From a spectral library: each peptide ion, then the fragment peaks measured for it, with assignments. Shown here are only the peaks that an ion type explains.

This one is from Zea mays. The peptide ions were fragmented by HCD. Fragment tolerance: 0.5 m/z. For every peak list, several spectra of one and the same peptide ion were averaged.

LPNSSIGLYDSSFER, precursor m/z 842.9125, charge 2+
* 136.04 -> 2449 <immonium Y>
* 175.10 -> 2798 <y1>
* 183.27 -> 1879 <a2>
* 211.15 -> 1356 <b2>
* 325.28 -> 1200 <b3>
* 384.24 -> 1082 <a4>
* 394.34 -> 858 <b4-H2O>
* 412.37 -> 1168 <b4>
* 451.24 -> 679 <y3>
* 471.35 -> 1027 <a5>
* 481.33 -> 2360 <b5-H2O>
* 499.35 -> 1092 <b5>
* 538.45 -> 733 <y4>
* 584.39 -> 792 <a6>
* 594.36 -> 1071 <b6-H2O>
* 625.39 -> 4270 <y5>
* 626.44 -> 1730 <y5 iso1>
* 651.50 -> 1077 <b7-H2O>
* 740.42 -> 2527 <y6>
* 741.40 -> 786 <y6 iso1>
* 786.73 -> 3352 <y14^2+>
* 903.47 -> 3855 <y7>
* 904.54 -> 2275 <y7 iso1>
* 1016.52 -> 2008 <y8>
* 1017.53 -> 966 <y8 iso1>
* 1056.64 -> 722 <y9-NH3>
* 1073.56 -> 10000 <y9>
* 1074.55 -> 6182 <y9 iso1>
* 1186.64 -> 2952 <y10>
* 1187.64 -> 2433 <y10 iso1>
* 1273.78 -> 1986 <y11>
* 1274.78 -> 1439 <y11 iso1>
* 1360.72 -> 2661 <y12>
* 1361.71 -> 1827 <y12 iso1>
* 1474.79 -> 2269 <y13>
* 1475.83 -> 1636 <y13 iso1>
Est. probability: 99%

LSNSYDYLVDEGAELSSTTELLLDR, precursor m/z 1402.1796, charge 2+
* 175.16 -> 6919 <y1>
* 290.19 -> 2032 <y2>
* 402.26 -> 2590 <b4>
* 629.61 -> 3826 <y5>
* 758.67 -> 3518 <y6>
* 825.34 -> 2832 <b7-H2O>
* 843.57 -> 2727 <b7>
* 956.61 -> 2834 <b8>
* 960.73 -> 3523 <y8>
* 961.66 -> 2091 <y8 iso1>
* 1047.63 -> 3704 <y9>
* 1134.74 -> 6934 <y10>
* 1247.79 -> 3167 <y11>
* 1376.87 -> 4104 <y12>
* 1447.88 -> 3130 <y13>
* 1504.87 -> 9668 <y14>
* 1633.96 -> 5322 <y15>
* 1748.85 -> 10000 <y16>
* 1749.85 -> 2428 <y16 iso1>
* 1847.90 -> 5093 <y17>
Est. probability: 99%